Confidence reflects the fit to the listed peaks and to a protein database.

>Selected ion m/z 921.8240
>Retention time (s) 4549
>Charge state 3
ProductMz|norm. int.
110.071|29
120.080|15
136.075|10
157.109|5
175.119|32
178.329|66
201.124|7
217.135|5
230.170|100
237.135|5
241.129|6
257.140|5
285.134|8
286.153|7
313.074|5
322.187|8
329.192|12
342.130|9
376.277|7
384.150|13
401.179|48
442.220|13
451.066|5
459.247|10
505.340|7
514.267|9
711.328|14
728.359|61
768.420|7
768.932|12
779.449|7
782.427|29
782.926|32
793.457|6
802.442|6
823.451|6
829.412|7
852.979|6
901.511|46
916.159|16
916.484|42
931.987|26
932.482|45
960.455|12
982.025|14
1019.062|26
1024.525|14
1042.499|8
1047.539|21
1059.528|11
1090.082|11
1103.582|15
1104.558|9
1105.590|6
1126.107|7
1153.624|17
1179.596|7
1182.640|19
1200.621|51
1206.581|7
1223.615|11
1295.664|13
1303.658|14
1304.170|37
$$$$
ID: REDIVDTMVFK(tmt)PSDVMLVHFR 0.99
PTMs: a TMT 6/10/11-plex tag on K11; Monoisotopic mass: 2762.4451 Da; Error: +1.8 ppm; Share of listed intensity explained: 66%; Bond coverage: 16 of 20; Protein: Ataxin-2-like protein (ATXN2L, Q8WWM7); Protein positions: 176-196; Protein's organism: Homo sapiens; Precursor neutral mass: 2762.450 Da
Assigned peaks:
110.071: imm. H
120.080: imm. F
157.109: y1-H2O
175.119: y1
230.170: intact tag
237.135: VH internal
257.140: HF-CO internal
285.134: HF internal
286.153: b2
322.187: y2
384.150: b3-NH3
401.179: b3
442.220: y3-NH3
459.247: y3
514.267: b4
711.328: b6-NH3
728.359: b6
779.449: y11^2+
782.427: b11^2+
782.926: b11^2+ M+1
802.442: y6
829.412: b7
852.979: y12^2+
901.511: y7
916.159: precursor-NH3^3+
931.987: b14^2+
932.482: b14^2+ M+1
960.455: b8
1042.499: b9-NH3
1059.528: b9
1103.582: y9
1200.621: y10
1206.581: b10
1295.664: y20-NH3^2+
1304.170: y20^2+

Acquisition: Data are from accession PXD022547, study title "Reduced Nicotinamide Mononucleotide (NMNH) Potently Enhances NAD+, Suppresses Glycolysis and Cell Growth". Organism: Homo sapiens. Recorded for this sample: material: cultured cells. Digest: trypsin. Spectra were acquired by HCD fragmentation; the instrument was Orbitrap Fusion Lumos.